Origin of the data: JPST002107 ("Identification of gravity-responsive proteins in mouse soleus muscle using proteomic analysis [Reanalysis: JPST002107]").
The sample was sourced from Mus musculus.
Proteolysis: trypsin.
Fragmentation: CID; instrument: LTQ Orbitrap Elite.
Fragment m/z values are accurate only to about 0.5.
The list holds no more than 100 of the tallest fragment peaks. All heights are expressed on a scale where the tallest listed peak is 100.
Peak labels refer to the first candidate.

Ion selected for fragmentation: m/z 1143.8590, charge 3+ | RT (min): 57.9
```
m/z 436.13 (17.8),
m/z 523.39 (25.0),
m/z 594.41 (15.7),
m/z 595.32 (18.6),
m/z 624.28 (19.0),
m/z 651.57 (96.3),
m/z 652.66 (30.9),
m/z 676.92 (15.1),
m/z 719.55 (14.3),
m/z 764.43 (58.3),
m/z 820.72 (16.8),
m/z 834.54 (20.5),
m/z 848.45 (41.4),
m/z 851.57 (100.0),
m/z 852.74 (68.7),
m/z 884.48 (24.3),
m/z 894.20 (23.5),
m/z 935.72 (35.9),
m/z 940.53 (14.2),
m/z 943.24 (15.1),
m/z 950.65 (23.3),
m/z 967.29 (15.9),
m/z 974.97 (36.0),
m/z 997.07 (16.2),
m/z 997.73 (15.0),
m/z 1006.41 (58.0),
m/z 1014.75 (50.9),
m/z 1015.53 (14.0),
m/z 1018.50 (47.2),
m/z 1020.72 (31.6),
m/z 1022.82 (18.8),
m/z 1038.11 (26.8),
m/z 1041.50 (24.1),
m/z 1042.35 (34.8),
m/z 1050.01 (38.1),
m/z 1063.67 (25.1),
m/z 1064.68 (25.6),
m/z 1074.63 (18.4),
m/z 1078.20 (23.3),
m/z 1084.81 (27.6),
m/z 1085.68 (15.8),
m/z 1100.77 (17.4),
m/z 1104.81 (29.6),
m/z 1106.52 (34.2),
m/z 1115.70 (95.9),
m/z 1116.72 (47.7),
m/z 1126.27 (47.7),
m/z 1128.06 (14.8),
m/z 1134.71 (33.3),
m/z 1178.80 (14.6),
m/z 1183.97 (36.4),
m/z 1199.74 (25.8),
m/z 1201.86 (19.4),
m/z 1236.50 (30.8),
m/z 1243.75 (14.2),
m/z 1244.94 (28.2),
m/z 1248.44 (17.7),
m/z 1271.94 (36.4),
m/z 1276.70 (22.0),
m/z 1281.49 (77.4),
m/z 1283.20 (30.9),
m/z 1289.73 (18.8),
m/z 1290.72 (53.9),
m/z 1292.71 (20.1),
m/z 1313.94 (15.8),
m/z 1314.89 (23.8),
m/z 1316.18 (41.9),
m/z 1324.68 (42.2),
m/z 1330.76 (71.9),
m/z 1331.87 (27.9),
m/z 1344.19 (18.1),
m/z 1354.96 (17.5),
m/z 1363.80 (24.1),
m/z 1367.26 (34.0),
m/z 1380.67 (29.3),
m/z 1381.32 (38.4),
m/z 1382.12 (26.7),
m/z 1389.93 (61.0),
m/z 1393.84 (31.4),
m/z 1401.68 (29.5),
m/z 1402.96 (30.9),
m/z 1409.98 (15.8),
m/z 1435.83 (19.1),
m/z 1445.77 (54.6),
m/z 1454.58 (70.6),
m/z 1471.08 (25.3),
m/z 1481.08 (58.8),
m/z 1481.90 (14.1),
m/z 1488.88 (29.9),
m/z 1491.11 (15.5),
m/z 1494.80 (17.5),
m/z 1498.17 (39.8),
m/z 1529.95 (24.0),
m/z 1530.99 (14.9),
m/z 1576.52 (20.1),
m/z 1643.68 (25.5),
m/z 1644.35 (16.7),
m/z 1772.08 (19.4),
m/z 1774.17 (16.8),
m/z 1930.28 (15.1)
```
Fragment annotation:
y4+: 436.13
y5+ +S: 523.39
y6+ +A: 594.41
y7+ +G: 651.57
y8+ +L: 764.43
y9+ +S: 851.57
y11+ +TY: 1115.70
y12+ +Q: 1243.75
y13+ +S: 1330.76
y14+ +A: 1401.68
y15+ +Q: 1529.95
y18++ +YQQ: 974.97
y19++ +S: 1018.50
y21++ +AT: 1104.81
y23++ +AS: 1183.97
b7+: 848.45
b8+ +S: 935.72
b9+ +Q: 1063.67
b10+ +A: 1134.71
b12+ +SA: 1292.71
b13+ +T: 1393.84
b15+ +SY: 1643.68
b16+ +Q: 1772.08
b17++ +Q: 950.65
b19++ +QA: 1050.01
b23++: 1289.73
b25++ +SL: 1389.93
y9-NH3+: 834.54
b20-H2O++: 1084.81
y10+ or b18++: 1014.75
y7+ 13C: 652.66
y9+ 13C: 852.74
y11+ 13C: 1116.72
y13+ 13C: 1331.87
y15+ 13C: 1530.99
Matches:
1. RQESEAFSQASATSYQQQASQTYSLGASSSSR picked at isotope +1 (confidence 0.90)
Chemical formula: C140H218N44O57; Calculated monoisotopic mass: 3427.5512 Da; Bonds covered: 21 of 31; Taxon: Mus musculus; Observed mass: 3428.555 Da (M+1 peak); Order not fixed by the main ion series: R1-F7, T22-Y23, S29-R32